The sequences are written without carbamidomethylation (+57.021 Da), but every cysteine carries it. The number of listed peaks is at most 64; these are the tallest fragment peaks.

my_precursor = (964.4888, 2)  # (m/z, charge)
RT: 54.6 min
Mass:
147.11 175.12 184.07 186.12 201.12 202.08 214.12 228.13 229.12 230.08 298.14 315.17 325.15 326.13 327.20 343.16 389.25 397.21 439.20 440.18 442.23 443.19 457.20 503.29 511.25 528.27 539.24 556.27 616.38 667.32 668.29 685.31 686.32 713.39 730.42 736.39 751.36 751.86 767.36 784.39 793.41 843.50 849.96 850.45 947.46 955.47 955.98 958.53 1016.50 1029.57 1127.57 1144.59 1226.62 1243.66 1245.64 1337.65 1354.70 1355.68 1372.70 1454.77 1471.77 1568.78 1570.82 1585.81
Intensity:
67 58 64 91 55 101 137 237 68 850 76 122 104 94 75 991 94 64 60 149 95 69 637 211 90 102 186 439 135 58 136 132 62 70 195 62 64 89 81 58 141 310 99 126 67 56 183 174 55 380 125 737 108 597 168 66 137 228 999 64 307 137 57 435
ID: NDINVEVDADLNLNNKK
ID confidence: 0.99
Chemical formula: C80H134N24O31 | Explained intensity: 90% | From protein: Apolipophorins (100120378, A0A7M7G5E8) | Location: 1368-1384 | Taxon: Nasonia vitripennis | Precursor neutral mass: 1926.963 Da | Order taken from the database: N1-D2, N15-K16
Annotation: 147.11 -> y1+; 186.12 -> internal NV-CO; 201.12 -> internal DI-CO; 202.08 -> a2+; 214.12 -> internal NV; 228.13 -> internal IN; 229.12 -> internal DI; 230.08 -> b2+; 315.17 -> a3+; 325.15 -> b3-H2O+; 326.13 -> b3-NH3+; 327.20 -> internal INV; 343.16 -> b3+; 389.25 -> y3+; 439.20 -> b4-H2O+; 440.18 -> b4-NH3+; 442.23 -> internal DINV; 457.20 -> b4+; 503.29 -> y4+; 528.27 -> a5+; 539.24 -> b5-NH3+; 556.27 -> b5+; 616.38 -> y5+; 668.29 -> b6-NH3+; 685.31 -> b6+; 713.39 -> y6-NH3+; 730.42 -> y6+; 736.39 -> y13++; 767.36 -> b7-NH3+; 784.39 -> b7+; 793.41 -> y14++; 843.50 -> y7+; 849.96 -> y15++; 850.45 -> y15++ isotope; 955.47 -> p-H2O++; 955.98 -> p-NH3++; 958.53 -> y8+; 1029.57 -> y9+; 1127.57 -> y10-NH3+; 1144.59 -> y10+; 1243.66 -> y11+; 1354.70 -> y12-H2O+; 1355.68 -> y12-NH3+; 1372.70 -> y12+; 1471.77 -> y13+; 1568.78 -> y14-NH3+; 1585.81 -> y14+

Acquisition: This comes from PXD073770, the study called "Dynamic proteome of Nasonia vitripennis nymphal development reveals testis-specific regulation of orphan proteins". Sample source (organism): Nasonia vitripennis. Digested with trypsin. The instrument was Q Exactive HF.